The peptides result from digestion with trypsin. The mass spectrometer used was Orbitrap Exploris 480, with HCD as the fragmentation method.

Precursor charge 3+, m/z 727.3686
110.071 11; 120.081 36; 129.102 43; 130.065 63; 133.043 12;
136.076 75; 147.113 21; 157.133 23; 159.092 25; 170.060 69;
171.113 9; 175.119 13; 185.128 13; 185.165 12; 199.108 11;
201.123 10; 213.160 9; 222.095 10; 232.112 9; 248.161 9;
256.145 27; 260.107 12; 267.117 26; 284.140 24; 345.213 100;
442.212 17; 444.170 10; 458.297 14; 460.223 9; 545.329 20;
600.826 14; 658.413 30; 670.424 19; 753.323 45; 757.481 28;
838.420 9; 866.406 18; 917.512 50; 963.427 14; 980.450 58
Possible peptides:
  KYTMNDINPWC[Carbamidomethyl]VISIPTK [confident, 99%]
Mods: carbamidomethylation on C11
Molecular formula: C98H154N24O28S2
Error: +1.6 ppm
Share of listed intensity explained: 70%
Bond coverage: 11 of 17
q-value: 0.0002
Neutral mass: 2179.084 Da
Fragment assignments:
- y1, 147.113
- y2, 248.161
- y3, 345.213
- y4, 458.297
- y5, 545.329
- y6, 658.413
- y7, 757.481
- y8, 917.512
- y10^2, 600.826
- b6, 753.323
- b7, 866.406
- b8, 980.450
- y1-H2O, 129.102
- b8-NH3, 963.427
- internal PT-CO, 171.113
- internal VI-CO, 185.165
- internal PT, 199.108
- internal IS, 201.123
- internal VI, 213.160
- internal C[Carbamidomethyl]V-CO, 232.112
- internal PW-CO, 256.145
- internal C[Carbamidomethyl]V, 260.107
- internal PW, 284.140
- internal PWC[Carbamidomethyl], 444.170
- internal C[Carbamidomethyl]VIS, 460.223
- imm C(cam), 133.043
- imm Y, 136.076
- imm W, 159.092